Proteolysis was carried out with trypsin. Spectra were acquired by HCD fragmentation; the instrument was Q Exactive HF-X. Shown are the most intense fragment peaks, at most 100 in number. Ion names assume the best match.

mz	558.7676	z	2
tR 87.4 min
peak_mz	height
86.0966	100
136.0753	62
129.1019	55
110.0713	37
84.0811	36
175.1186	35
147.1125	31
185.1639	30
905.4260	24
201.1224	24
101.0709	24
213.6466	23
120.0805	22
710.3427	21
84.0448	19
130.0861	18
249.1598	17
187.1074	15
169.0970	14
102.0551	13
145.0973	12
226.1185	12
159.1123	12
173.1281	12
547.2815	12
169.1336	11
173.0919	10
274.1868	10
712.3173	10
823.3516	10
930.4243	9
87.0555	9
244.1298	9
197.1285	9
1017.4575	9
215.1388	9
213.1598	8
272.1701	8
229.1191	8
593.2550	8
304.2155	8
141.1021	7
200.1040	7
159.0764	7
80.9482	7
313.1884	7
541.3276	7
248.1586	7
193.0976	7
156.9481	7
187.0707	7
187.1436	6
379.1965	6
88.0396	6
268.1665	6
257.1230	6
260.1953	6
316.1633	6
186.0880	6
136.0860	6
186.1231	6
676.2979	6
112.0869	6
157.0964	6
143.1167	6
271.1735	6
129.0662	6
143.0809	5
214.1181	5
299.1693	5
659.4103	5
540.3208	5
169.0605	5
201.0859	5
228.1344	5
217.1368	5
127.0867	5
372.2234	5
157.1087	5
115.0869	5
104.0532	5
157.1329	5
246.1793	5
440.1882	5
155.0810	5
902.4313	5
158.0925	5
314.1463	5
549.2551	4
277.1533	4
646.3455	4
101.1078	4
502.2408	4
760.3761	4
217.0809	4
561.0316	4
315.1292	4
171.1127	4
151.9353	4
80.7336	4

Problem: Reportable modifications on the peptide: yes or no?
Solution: No, there is none to report.

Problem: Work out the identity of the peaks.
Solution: {"136.0753": "Imm-Y", "175.1186": "y1", "710.3427": "y6", "84.0448": "Imm-E-H2O", "187.1074": "b2", "169.0970": "b2-H2O", "102.0551": "Imm-E", "226.1185": "b3-H2O", "159.1123": "a2", "547.2815": "y5", "274.1868": "y2", "930.4243": "y8", "244.1298": "b3", "1017.4575": "y9", "112.0869": "Imm-R-NH3", "157.1087": "y1-H2O", "158.0925": "y1-NH3"}

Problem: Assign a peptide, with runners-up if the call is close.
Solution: VSGYYSGEVR
Confidence in the match: confident